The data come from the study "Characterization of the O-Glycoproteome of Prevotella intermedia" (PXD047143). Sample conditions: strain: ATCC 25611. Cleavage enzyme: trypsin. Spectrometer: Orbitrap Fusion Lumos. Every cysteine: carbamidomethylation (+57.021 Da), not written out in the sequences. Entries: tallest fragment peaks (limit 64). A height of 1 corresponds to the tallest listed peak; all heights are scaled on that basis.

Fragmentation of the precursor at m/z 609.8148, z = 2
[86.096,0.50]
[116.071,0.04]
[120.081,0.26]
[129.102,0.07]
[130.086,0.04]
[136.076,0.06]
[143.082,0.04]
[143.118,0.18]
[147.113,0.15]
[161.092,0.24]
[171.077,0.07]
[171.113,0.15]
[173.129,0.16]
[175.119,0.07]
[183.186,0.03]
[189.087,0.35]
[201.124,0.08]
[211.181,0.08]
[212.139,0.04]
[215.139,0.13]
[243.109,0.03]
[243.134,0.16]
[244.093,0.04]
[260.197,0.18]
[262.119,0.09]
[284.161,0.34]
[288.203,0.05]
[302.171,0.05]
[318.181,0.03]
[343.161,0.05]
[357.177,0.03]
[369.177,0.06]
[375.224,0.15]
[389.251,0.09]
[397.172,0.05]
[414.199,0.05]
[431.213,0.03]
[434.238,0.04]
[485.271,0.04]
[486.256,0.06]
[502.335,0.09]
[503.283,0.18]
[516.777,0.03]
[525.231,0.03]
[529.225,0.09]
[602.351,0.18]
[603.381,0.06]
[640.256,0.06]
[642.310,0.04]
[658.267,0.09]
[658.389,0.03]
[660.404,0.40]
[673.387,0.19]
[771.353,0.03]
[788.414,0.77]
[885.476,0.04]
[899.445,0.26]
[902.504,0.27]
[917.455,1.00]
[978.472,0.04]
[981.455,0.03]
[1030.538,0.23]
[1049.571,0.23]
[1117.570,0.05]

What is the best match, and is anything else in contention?
TSIEN(+0.98)AVQDIK (secure)

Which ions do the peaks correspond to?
{"y8": 917.455, "y7": 788.414, "imm(L/I)": 86.096, "b2": 189.087, "b3-H2O": 284.161, "y8-H2O": 899.445, "a2": 161.092, "y9": 1030.538, "y6": 673.387, "y4": 503.283, "int AV-CO": 143.118, "y2": 260.197, "y5": 602.351, "int IE": 243.134, "int SI-CO": 173.129, "y1": 147.113, "int AV": 171.113, "y3": 375.224, "int IE-CO": 215.139, "int SI": 201.124, "b2-H2O": 171.077, "y1-H2O": 129.102, "y4-NH3": 486.256, "int VQD": 343.161, "b3": 302.171, "y10": 1117.570, "int N(+0.98)AVQ": 414.199, "y4-H2O": 485.271, "int QD": 244.093, "y1-NH3": 130.086, "b4": 431.213, "int QDI": 357.177}

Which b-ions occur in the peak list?
b2, b3 and b4.

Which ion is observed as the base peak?
Ion y8 is the peak at m/z 917.455: the last 8 residues (ENAVQDIK), charge 1+.

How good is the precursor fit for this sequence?
Calculation gives m/z 609.8143, hence an error of +0.9 ppm.

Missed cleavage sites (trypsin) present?
No.